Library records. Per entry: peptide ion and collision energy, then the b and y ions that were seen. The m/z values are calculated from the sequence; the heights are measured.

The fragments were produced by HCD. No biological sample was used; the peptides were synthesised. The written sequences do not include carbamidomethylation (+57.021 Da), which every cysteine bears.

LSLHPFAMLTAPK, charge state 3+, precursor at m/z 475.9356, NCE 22
147.113 (4.3) [y1]
201.123 (9.5) [b2]
244.166 (11.0) [y2]
265.171 (4.2) [y5++]
330.691 (4.5) [y6++]
383.716 (4.2) [b7++]
416.250 (23.1) [y4]
449.236 (8.0) [b8++]
451.266 (7.2) [b4]
488.270 (20.6) [y9++]
529.334 (20.3) [y5]
556.800 (13.8) [y10++]
613.342 (23.9) [y11++]
656.858 (100.0) [y12++]
660.375 (7.7) [y6]
731.412 (6.7) [y7]
766.425 (18.3) [b7]
897.465 (13.4) [b8]
975.533 (27.2) [y9]

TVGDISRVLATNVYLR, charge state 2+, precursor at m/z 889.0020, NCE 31
175.119 (52.2) [y1]
201.123 (17.2) [b2]
258.145 (9.2) [b3]
373.172 (8.4) [b4]
646.378 (11.1) [y11++]
702.920 (100.0) [y12++]
729.389 (11.3) [b7]
765.425 (6.5) [y6]
949.547 (22.5) [y8]
1012.579 (8.7) [b10]
1048.615 (17.4) [y9]
1227.669 (8.3) [b12]
1326.738 (10.5) [b13]
1489.801 (8.7) [b14]
1602.885 (7.8) [b15]

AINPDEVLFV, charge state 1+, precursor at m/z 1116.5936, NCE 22
185.128 (0.3) [b2]
265.155 (0.7) [y2]
299.171 (3.1) [b3]
396.224 (0.7) [b4]
477.307 (0.8) [y4]
511.251 (2.3) [b5]
606.350 (1.1) [y5]
640.294 (19.7) [b6]
739.362 (100.0) [b7]
818.429 (29.1) [y7]
852.446 (93.6) [b8]
932.472 (12.2) [y8]
999.515 (69.3) [b9]

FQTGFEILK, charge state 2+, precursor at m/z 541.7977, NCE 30
147.113 (15.0) [y1]
260.197 (20.9) [y2]
276.134 (50.0) [b2]
373.281 (12.5) [y3]
377.182 (4.7) [b3]
468.263 (1.9) [y8++]
502.324 (5.7) [y4]
649.392 (6.2) [y5]
706.413 (25.8) [y6]
710.314 (0.8) [b6]
807.461 (100.0) [y7]
823.398 (1.4) [b7]
935.520 (4.4) [y8]

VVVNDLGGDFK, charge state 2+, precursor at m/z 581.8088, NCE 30
147.113 (5.1) [y1]
199.144 (82.0) [b2]
294.181 (16.5) [y2]
298.213 (6.7) [b3]
409.208 (2.7) [y3]
412.255 (1.1) [b4]
433.206 (0.8) [y8++]
466.230 (5.1) [y4]
482.740 (4.7) [y9++]
523.251 (27.4) [y5]
527.282 (1.8) [b5]
532.275 (1.5) [y10++]
636.335 (20.5) [y6]
640.366 (0.5) [b6]
751.362 (20.6) [y7]
865.405 (54.4) [y8]
869.436 (0.6) [b9]
964.473 (100.0) [y9]
1016.505 (0.4) [b10]
1063.542 (9.1) [y10]

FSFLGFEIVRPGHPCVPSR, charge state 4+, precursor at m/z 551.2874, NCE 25
175.119 (5.1) [y1]
235.108 (38.0) [b2]
358.181 (39.7) [y6++]
382.176 (8.9) [b3]
458.272 (2.6) [y4]
495.260 (2.2) [b4]
501.933 (6.1) [y13+++]
503.748 (3.2) [y9++]
550.956 (18.7) [y14+++]
569.963 (100.0) [y15+++]
581.799 (3.1) [y10++]
607.658 (62.8) [y16+++]
618.303 (4.8) [y5]
631.333 (11.9) [y11++]
656.681 (56.6) [y17+++]
685.691 (32.2) [y18+++]
687.875 (14.2) [y12++]
715.356 (11.4) [y6]
752.396 (21.8) [y13++]
825.930 (10.4) [y14++]
854.441 (69.8) [y15++]
910.983 (10.9) [y16++]